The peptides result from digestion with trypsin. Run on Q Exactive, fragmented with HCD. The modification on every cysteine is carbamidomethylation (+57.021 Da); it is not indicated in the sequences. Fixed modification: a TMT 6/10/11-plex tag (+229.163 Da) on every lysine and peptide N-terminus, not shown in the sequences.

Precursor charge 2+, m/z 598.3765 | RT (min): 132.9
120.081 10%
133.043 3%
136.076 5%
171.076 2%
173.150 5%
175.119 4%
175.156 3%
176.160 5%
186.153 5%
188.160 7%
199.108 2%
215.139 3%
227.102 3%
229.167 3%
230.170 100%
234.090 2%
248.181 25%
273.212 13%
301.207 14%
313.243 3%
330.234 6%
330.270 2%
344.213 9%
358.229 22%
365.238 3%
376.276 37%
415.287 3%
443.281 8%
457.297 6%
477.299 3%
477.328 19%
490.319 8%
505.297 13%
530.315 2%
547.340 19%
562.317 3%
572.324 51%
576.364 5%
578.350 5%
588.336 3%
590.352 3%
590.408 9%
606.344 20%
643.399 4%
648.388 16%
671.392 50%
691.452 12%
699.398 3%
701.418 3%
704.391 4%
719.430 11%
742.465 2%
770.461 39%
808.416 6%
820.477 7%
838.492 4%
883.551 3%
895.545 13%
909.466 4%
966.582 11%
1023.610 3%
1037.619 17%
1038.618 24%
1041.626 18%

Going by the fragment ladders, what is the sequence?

Neutral precursor mass: 1194.738 Da, from m/z 598.3765 at charge 2+.

y ladder, read from the C-terminal end, beginning with water plus a proton (19.018):
y1 376.276: +357.258 = K(+229.16)
y2 477.328: +101.052 = T
y3 590.408: +113.080 = L/I
y4 691.452: +101.044 = T
y6 895.545: +204.093 = a gap (could be F + G, in either order)
Final y -> MH+: 300.20 = A with the terminal +229.16

Take a proton (1.007) as the start and read the b series from the N-terminus:
b1 301.207: +300.200 = A with the terminal +229.16
b2 358.229: +57.022 = G
b3 505.297: +147.068 = F
b4 606.344: +101.047 = T
b5 719.430: +113.086 = L/I
b6 820.477: +101.047 = T
Going from the last b ion to the whole peptide (MH+ minus water): 357.26 = K(+229.16)

The peptide assignment is AGFTITK, for which the calculated mass is 1194.738 Da. Note that the steps do not separate L from I.

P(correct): 99%
Interpreted peaks: F immonium at 120.081, whole tag at 230.170, a(1) at 273.212, b(1) at 301.207, a(2) at 330.234, b(2) at 358.229, y(1) at 376.276, a(3) at 477.299, y(2) at 477.328, b(3) at 505.297, a(4) at 578.350, b(4)-H2O at 588.336, y(3) at 590.408, b(4) at 606.344, y(4) at 691.452, b(5)-H2O at 701.418, b(5) at 719.430, b(6) at 820.477, y(6) at 895.545